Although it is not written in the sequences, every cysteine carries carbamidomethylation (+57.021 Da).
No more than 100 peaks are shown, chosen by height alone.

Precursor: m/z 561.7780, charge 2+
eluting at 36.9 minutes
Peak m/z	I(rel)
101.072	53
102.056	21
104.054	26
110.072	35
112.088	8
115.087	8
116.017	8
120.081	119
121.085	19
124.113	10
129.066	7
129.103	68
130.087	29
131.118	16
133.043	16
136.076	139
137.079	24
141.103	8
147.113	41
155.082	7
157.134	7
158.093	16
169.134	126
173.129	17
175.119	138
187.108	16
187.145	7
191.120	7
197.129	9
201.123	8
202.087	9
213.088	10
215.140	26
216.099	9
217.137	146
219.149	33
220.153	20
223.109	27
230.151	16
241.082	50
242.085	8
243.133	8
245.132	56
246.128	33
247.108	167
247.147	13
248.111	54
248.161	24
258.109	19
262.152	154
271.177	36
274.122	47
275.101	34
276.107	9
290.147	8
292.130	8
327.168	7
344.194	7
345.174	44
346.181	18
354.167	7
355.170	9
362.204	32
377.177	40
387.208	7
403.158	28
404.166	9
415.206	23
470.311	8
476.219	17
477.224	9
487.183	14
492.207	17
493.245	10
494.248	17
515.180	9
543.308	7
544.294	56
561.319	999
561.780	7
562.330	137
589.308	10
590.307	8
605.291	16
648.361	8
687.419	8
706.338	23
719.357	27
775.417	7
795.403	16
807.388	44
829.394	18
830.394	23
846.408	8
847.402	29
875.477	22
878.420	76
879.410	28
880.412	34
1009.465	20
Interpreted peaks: 175.119 -> y1 +R, 262.152 -> y2 +S, 377.177 -> y3 +N[Deamidated], 492.207 -> y4 +D, 605.291 -> y5 +I, 706.338 -> y6 +T, 807.388 -> y7 +T, 878.420 -> y8 +A, 1009.465 -> y9 +M, 245.132 -> b2 +IM, 158.093 -> y1-17, 217.137 -> a2, 561.780 -> p(2+), 104.054 -> Imm-M, 112.088 -> Imm-R-17
Candidate peptides:
1) IMATTIDN[Deamidated]SR, confident
Mods: deamidation on N8 | Calculated monoisotopic mass: 1121.5387 Da | Intensity explained: 20% | Backbone bonds with an ion: 9 of 9 | From protein: Keratin, type I cytoskeletal 15 (KRT15, P19012) | Position in protein: 167-176 | Neutral mass: 1121.541 Da | Residues whose order the peaks leave open: none

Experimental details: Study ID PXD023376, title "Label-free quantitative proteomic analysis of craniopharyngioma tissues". The origin of the sample is Homo sapiens. The sample: material: tumor tissue; clinical group: adamantinomatous craniopharyngioma. Digestion enzyme: trypsin. Instrument: Q Exactive Plus (fragmentation by HCD).